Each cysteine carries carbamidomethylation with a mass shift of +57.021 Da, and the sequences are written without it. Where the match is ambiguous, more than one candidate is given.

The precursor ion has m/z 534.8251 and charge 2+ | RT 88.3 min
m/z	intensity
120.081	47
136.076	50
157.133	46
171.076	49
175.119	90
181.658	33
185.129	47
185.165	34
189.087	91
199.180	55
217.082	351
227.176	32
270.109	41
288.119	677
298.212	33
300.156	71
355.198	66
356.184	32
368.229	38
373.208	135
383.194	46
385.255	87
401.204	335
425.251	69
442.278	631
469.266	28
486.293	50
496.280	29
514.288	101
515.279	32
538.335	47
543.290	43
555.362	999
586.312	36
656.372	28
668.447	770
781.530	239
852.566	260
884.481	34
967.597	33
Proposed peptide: TDALIIGPLR (prob. 99%)
PTMs: none
Monoisotopic mass: 1067.6339 Da
Matched intensity: 91%
Backbone bonds with an ion: 8 of 9
Source protein: Epoxide hydrolase EphG (ephG, O33283)
Labelled peaks: internal AL-CO at 157.133, y1 at 175.119, internal AL at 185.129, a2 at 189.087, internal LI-CO at 199.180, b2 at 217.082, internal LI at 227.176, b3-H2O at 270.109, b3 at 288.119, internal ALI at 298.212, internal DAL at 300.156, y3-NH3 at 368.229, a4 at 373.208, b4-H2O at 383.194, y3 at 385.255, b4 at 401.204, y4-NH3 at 425.251, y4 at 442.278, a5 at 486.293, b5-H2O at 496.280, b5 at 514.288, y5-NH3 at 538.335, y5 at 555.362, y6 at 668.447, y7 at 781.530, y8 at 852.566, y9 at 967.597

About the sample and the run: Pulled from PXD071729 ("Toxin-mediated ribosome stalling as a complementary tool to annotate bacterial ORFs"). The sample originates from Mycobacterium tuberculosis H37Rv. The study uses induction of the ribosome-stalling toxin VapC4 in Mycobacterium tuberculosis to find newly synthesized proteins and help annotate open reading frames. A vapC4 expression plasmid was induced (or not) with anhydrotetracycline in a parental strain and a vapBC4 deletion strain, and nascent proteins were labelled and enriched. Digestion protease: trypsin. The instrument used was Orbitrap Eclipse.